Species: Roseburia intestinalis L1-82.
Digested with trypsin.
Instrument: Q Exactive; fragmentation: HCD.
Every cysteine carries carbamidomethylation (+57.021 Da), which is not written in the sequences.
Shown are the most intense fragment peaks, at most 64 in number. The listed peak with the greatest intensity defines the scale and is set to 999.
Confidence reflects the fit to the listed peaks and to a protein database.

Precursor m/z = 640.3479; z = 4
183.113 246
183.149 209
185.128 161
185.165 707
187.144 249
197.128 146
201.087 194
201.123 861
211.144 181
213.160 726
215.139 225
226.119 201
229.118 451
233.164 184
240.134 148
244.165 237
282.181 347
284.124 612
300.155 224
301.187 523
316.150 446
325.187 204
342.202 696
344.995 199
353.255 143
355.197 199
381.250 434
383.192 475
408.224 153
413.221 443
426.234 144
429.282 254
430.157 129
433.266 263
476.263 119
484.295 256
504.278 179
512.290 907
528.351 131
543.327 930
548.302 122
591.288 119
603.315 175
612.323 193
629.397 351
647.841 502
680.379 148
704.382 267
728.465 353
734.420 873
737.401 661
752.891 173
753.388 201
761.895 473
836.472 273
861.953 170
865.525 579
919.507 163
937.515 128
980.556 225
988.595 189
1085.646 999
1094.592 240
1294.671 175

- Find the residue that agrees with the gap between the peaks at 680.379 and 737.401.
  The interval measures 57.022 and matches glycine (G), residue mass 57.021.

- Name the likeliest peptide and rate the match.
  #1 MPIAVPAGVTVDIAENN(+0.98)HVTVKGPK [90%]
#2 MPIAVPAGVTVDIAEN(+0.98)NHVTVKGPK [5%]
Same sequence; the site is what is uncertain.

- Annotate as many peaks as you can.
  244.17  y2
301.19  y3
429.28  y4
528.35  y5
629.40  y6
728.47  y7
865.53  y8
433.27  y8(2+)
980.56  y9
1094.59  y10
612.32  y11(2+)
1294.67  y12
647.84  y12(2+)
704.38  y13(2+)
761.90  y14(2+)
861.95  y16(2+)
413.22  b4
512.29  b5
680.38  b7
737.40  b8
836.47  b9
937.52  b10
603.32  y11-18(2+)
752.89  y14-18(2+)
919.51  b10-18
484.30  a5
226.12  PAG internal
282.18  PIA internal
300.16  DIA internal
316.15  TVD internal
325.19  VPAG internal
381.25  PIAV internal
426.23  PAGVT internal
430.16  AENN(+0.98) internal
753.39  y14-18(2+) M+1

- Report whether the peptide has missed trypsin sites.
  1 found, after K22.

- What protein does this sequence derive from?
  Large ribosomal subunit protein uL6 (rplF, A0AAQ2UDQ9), residues 7 to 31.